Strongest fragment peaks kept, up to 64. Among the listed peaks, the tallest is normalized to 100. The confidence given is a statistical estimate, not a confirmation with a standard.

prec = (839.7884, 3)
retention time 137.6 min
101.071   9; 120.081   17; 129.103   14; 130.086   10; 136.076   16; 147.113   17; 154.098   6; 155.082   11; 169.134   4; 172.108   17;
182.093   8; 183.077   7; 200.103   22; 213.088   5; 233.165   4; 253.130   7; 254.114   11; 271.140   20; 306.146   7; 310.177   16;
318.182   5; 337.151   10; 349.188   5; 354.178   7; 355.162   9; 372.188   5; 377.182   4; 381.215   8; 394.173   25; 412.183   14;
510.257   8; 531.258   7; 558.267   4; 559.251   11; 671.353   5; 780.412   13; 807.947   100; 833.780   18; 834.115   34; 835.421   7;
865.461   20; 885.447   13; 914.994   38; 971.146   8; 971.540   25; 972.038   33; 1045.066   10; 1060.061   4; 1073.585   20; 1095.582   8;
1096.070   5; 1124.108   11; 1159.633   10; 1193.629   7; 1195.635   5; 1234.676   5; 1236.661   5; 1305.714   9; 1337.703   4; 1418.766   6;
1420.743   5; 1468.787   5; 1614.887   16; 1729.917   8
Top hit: QAATGFIVDPVSNLRLPVEEAYK
P(correct): 99%
Modifications: none
Cleavages seen: 14 of 22
Species: Homo sapiens
Measured neutral mass: 2516.343 Da
Order not fixed by the main ion series: Q1-A2, P10-V11, S12-L16, P17-E19
Fragment annotation:
147.113 y1
310.177 y2
381.215 y3
510.257 y4
835.421 y7
1418.766 y12
1614.887 y14
807.947 y14(2+)
1729.917 y15
865.461 y15(2+)
914.994 y16(2+)
971.540 y17(2+)
1045.066 y18(2+)
1073.585 y19(2+)
1124.108 y20(2+)
1159.633 y21(2+)
200.103 b2
271.140 b3
372.188 b4
129.103 y1-H2O
130.086 y1-NH3
182.093 b2-H2O
183.077 b2-NH3
253.130 b3-H2O
254.114 b3-NH3
354.178 b4-H2O
355.162 b4-NH3
412.183 b5-NH3
558.267 b6-H2O
559.251 b6-NH3
671.353 b7-H2O
885.447 b9-H2O
1060.061 b20-H2O(2+)
1095.582 b21-H2O(2+)
1096.070 b21-NH3(2+)
101.071 a1
172.108 a2
833.780 p-H2O(3+)
834.115 p-NH3(3+)
213.088 internal DP
306.146 internal TGF
318.182 internal GFI
377.182 internal ATGF
120.081 immonium F
136.076 immonium Y
972.038 y17(2+) iso1

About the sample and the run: Taxon: Homo sapiens. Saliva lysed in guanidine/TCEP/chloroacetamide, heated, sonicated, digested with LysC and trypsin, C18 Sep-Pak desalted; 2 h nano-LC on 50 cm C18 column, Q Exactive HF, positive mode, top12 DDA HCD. Sample details: material: stimulated saliva; extract: LysC and trypsin digest; method: nano-LC C18 reversed phase, Q Exactive HF, top12 DDA HCD. Fragmentation was carried out by HCD.